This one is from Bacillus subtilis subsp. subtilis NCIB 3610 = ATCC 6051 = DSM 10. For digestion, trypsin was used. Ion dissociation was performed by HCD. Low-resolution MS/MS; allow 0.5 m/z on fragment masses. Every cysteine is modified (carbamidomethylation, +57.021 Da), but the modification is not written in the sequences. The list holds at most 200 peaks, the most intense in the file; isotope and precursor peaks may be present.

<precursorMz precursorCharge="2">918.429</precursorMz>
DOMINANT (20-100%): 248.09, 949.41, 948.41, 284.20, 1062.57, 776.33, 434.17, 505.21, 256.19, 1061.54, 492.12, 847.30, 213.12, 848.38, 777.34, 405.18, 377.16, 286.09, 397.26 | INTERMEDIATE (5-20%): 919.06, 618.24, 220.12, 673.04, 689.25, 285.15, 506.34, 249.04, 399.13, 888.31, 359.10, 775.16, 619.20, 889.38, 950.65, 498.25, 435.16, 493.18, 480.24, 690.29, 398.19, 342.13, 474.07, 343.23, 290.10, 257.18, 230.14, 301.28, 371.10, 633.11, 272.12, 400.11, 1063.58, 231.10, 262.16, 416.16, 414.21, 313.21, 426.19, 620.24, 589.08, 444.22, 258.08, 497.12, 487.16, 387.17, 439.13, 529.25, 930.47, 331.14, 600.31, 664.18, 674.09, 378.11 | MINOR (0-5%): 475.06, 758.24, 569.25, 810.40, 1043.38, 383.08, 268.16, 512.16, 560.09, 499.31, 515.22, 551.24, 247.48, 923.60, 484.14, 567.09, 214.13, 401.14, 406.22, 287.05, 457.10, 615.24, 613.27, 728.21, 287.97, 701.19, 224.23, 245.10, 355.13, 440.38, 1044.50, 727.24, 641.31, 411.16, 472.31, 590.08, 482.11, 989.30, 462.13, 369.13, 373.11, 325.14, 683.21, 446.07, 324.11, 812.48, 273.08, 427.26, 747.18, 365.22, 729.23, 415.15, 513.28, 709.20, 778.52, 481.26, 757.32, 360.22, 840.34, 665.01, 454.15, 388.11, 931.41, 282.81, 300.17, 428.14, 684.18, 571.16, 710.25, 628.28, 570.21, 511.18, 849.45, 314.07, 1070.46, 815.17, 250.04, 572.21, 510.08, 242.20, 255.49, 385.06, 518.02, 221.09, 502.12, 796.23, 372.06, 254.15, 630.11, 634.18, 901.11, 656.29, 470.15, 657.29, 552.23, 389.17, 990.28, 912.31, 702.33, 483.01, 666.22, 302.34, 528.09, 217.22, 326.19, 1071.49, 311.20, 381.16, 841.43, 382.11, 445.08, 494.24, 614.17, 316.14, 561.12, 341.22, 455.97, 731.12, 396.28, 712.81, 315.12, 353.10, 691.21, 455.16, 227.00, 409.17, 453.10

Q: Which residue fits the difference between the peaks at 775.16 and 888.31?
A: Observed difference: 113.15. Matching residue: leucine or isoleucine (L/I). Residue mass: 113.08.

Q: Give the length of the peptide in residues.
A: 17 residues long.

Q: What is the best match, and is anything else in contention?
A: SCEDPWLTASALAGETK
How sure: highly likely, 95%

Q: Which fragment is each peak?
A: 220.12 is a2+ | 248.09 is y2+ | 359.10 is y3-H2O+ or b3-H2O+ | 377.16 is y3+ | 378.11 is y3+ M+1 | 434.17 is y4+ | 435.16 is y4+ M+1 | 474.07 is b4-H2O+ | 492.12 is b4+ | 493.18 is b4+ M+1 | 505.21 is y5+ | 506.34 is y5+ M+1 | 571.16 is b5-H2O+ | 618.24 is y6+ | 673.04 is y13++ | 689.25 is y7+ | 690.29 is y7+ M+1 | 747.18 is a6+ | 775.16 is b6+ | 776.33 is y8+ | 777.34 is y8+ M+1 | 847.30 is y9+ | 888.31 is b7+ | 948.41 is y10+ | 1061.54 is y11+